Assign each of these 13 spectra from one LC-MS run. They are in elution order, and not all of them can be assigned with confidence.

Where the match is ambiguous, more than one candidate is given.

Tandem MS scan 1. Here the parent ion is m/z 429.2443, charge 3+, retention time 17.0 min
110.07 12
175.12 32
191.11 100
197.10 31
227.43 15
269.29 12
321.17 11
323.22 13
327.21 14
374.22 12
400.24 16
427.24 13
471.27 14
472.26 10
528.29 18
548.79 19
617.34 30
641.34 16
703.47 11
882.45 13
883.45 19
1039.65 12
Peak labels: nothing assigned
What it could be: no reliable match

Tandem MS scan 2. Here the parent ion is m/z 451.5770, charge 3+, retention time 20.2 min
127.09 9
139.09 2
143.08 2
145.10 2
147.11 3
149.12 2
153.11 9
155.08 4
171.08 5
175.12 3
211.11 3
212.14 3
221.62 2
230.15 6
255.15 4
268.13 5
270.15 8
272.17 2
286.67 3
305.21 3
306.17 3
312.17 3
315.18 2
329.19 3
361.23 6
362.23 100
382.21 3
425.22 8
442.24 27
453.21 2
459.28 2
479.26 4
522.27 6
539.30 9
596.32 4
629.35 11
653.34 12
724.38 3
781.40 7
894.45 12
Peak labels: nothing assigned
What it could be: unassigned

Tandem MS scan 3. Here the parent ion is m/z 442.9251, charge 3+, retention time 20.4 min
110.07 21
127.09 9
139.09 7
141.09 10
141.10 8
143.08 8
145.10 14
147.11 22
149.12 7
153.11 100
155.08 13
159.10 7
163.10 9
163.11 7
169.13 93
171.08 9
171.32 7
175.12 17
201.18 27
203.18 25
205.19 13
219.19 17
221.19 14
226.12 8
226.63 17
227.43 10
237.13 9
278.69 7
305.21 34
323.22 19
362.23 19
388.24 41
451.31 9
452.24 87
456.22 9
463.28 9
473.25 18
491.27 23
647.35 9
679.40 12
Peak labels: nothing assigned
What it could be: unknown

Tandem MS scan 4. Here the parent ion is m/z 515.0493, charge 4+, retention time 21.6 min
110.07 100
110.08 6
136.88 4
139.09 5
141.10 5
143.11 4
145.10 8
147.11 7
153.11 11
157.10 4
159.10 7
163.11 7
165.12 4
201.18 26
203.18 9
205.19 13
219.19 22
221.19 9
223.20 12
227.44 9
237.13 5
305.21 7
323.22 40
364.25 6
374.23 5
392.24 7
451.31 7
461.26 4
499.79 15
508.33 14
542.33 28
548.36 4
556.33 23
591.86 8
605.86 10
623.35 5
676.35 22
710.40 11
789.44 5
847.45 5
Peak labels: nothing assigned
What it could be: no reliable match

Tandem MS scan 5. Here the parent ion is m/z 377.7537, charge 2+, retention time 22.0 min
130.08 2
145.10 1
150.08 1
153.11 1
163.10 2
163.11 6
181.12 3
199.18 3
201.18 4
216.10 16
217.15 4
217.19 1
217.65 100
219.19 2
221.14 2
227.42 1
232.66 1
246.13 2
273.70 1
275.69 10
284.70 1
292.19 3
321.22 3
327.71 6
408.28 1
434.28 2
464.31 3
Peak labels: nothing assigned
What it could be: unidentified

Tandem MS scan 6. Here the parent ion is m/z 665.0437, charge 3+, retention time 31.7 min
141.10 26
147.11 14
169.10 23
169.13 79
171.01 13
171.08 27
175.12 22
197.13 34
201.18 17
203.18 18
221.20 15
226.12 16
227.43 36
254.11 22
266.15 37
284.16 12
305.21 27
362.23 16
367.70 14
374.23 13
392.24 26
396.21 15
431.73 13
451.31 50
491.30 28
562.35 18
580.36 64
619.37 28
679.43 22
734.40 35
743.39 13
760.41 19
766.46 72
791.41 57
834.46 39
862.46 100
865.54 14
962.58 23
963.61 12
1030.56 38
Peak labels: nothing assigned
What it could be: unassigned

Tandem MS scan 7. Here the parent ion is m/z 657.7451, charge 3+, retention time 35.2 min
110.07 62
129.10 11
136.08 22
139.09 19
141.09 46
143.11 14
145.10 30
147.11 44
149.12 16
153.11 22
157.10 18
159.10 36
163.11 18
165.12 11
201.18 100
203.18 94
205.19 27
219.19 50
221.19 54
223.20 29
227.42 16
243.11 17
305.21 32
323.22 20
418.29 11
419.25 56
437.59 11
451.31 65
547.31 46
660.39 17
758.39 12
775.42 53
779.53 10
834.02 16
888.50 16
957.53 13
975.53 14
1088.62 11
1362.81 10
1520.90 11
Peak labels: tag ion 305.21 | b1 419.25 | y1 451.31 | b2 547.31 | b3 660.39 | b4-17 758.39 | b4 775.42 | b5 888.50 | b6-18 957.53 | b6 975.53 | b7 1088.62 | b8 1520.90
What it could be:
- (itraq8)-NQIDISLK(itraq8)K(itraq8) [98%]
PTMs: an iTRAQ 8-plex tag on the N-terminus, an iTRAQ 8-plex tag on K8 and an iTRAQ 8-plex tag on K9

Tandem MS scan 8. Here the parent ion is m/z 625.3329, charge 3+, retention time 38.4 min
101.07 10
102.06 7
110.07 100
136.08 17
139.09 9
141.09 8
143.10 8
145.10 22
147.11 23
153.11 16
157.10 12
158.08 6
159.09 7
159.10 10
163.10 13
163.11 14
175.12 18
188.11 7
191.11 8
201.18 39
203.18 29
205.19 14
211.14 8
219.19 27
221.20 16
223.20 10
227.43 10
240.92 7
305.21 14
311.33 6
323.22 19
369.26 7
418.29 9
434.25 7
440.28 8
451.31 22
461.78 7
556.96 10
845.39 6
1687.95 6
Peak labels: nothing assigned
What it could be: unassigned

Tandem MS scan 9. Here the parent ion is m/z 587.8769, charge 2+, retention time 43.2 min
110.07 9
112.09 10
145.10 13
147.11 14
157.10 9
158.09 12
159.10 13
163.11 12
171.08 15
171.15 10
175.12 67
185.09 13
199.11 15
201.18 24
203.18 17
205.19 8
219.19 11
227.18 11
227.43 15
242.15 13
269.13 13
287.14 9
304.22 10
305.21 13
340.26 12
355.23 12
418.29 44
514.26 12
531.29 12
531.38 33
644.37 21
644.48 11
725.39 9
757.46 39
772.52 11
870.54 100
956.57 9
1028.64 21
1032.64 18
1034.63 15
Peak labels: immonium R-17 112.09 | y1-17 158.09 | y1 175.12 | y2-17 287.14 | tag ion 305.21 | int. LIQ 355.23 | b1 418.29 | y4-17 514.26 | y4 531.29 | b2 531.38 | y5 644.37 | y6 757.46 | b4 772.52
What it could be:
- (itraq8)-LLIQVER [90%]
PTMs: an iTRAQ 8-plex tag on the N-terminus

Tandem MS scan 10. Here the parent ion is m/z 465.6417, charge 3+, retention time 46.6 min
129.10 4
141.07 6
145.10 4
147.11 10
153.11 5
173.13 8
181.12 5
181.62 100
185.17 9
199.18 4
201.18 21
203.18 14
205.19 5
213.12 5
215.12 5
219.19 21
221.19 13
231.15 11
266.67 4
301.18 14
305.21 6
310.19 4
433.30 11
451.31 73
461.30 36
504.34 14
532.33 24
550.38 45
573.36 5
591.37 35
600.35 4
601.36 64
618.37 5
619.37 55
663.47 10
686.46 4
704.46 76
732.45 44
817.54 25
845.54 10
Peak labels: tag ion 305.21 | y1-18 433.30 | y1 451.31 | a2 504.34 | b2 532.33 | y2 550.38 | a3 591.37 | b3-18 601.36 | b3 619.37 | y3 663.47 | a4 704.46 | b4 732.45 | a5 817.54 | b5 845.54
What it could be:
- (itraq8)-INSIIVK(itraq8) [40%]
- (itraq8)-LNSILVK(itraq8) [40%]
Leucine and isoleucine cannot be told apart here.

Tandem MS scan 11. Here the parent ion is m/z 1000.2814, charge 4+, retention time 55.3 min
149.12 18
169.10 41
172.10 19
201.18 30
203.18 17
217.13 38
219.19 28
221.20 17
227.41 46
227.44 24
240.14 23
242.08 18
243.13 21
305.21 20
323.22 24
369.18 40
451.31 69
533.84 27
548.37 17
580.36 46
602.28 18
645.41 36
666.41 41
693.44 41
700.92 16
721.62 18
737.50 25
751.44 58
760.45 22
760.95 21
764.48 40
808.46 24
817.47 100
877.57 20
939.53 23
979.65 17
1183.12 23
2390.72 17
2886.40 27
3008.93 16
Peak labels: int. LE 243.13 | tag ion 305.21 | int. EPAA 369.18 | y1 451.31 | b4(2+) 533.84 | y2 580.36 | int. PFLED 602.28 | b7(2+) 666.41 | y3 693.44 | b8-18(2+) 700.92 | b1 737.50 | b9-18(2+) 751.44 | b9(2+) 760.45 | y4 764.48 | b10-18(2+) 808.46 | b10(2+) 817.47 | y5 877.57 | b12(2+) 939.53 | b3 979.65 | y18(2+) 1183.12
What it could be:
- (itraq8)-K(itraq8)LESPPASTNPFLEDEPAAEMEELALEK(itraq8) [90%]
PTMs: an iTRAQ 8-plex tag on the N-terminus, an iTRAQ 8-plex tag on K1 and an iTRAQ 8-plex tag on K28

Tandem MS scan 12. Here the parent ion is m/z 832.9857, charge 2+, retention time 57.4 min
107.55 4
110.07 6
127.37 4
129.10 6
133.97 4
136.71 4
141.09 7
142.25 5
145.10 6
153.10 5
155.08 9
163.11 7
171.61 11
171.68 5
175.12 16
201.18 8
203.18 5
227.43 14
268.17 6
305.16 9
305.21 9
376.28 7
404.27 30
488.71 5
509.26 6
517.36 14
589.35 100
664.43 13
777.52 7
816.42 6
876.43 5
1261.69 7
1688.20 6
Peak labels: int. PG 155.08 | y1 175.12 | int. PGI 268.17 | y2-17 305.16 | a1 376.28 | b1 404.27 | b2 517.36 | y5 589.35 | b3 664.43 | b4 777.52 | y11 1261.69
What it could be:
- (itraq8)-VLFIPSDPGIFR [85%]
PTMs: an iTRAQ 8-plex tag on the N-terminus

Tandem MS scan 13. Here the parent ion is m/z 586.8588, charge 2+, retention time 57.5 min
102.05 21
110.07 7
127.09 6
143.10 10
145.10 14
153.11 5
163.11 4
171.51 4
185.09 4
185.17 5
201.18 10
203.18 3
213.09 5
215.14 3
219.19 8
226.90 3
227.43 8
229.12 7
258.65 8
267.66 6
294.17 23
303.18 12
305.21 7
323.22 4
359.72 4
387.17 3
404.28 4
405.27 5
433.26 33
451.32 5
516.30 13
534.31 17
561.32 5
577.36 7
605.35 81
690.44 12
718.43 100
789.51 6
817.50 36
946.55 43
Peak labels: nothing assigned
What it could be: unknown

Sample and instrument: Biological source: Capra hircus. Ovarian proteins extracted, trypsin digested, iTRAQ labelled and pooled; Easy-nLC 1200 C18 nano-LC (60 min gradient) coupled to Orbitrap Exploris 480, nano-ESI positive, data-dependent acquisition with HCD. Recorded for this sample: strain: Anhui white goat; material: ovary; itraq mix: prepubertal and pubertal ovaries. Protein digestion was performed with trypsin.